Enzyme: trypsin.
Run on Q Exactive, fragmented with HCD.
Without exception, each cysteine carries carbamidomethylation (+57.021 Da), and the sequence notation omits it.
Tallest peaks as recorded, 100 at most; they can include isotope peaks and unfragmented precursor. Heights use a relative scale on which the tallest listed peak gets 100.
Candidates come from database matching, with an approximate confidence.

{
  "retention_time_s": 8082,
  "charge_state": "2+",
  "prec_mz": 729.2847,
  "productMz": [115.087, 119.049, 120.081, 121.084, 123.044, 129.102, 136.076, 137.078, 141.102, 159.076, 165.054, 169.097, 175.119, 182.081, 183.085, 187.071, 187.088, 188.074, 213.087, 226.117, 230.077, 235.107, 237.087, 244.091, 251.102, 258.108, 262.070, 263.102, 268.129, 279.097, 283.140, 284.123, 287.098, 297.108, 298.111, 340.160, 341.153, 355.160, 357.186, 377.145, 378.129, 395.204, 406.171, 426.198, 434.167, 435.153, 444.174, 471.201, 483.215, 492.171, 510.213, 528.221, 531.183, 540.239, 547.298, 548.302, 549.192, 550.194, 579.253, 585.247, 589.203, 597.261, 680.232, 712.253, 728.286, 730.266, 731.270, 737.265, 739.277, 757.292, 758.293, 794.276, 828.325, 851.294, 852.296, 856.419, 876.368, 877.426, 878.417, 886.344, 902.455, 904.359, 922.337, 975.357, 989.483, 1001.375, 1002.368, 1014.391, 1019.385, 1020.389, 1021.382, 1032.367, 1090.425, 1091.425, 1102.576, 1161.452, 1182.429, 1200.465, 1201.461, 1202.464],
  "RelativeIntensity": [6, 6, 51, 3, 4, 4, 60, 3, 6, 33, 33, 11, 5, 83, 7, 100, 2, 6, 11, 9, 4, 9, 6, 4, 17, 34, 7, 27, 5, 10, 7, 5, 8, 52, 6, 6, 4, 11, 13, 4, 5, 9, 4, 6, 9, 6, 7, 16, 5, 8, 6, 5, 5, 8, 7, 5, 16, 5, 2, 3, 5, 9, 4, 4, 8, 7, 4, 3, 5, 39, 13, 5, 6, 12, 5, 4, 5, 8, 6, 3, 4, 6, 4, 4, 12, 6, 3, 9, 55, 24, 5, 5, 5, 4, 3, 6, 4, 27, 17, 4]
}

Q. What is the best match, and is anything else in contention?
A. DAAPAGGGMGGGDFDY [99%]

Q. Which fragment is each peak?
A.
y1 182.08
y2 297.11
y3 444.17
y10 975.36
y11 1032.37
y13 1200.47
b2 187.07
b3 258.11
b4 355.16
b5 426.20
b6 483.22
b7 540.24
b8 597.26
b13 1014.39
b14 1161.45
y2-H2O 279.10
y7-H2O 712.25
b8-H2O 579.25
a2 159.08
internal AP-CO 141.10
internal AP 169.10
internal PAG 226.12
internal GGD 230.08
internal DF-CO 235.11
internal DF 263.10
internal PAGG 283.14
internal GGGD 287.10
internal PAGGG 340.16
internal GGDF 377.15
internal DFD 378.13
internal GDFD 435.15
internal PAGGGM 471.20
imm. F 120.08
imm. Y 136.08
imm. F 13C 121.08
imm. Y 13C 137.08
y1 13C 183.09
b2 13C 188.07
y2 13C 298.11
y13 13C 1201.46
y13 13C2 1202.46

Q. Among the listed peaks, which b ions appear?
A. b2, b3, b4, b5, b6, b7, b8, b13 and b14.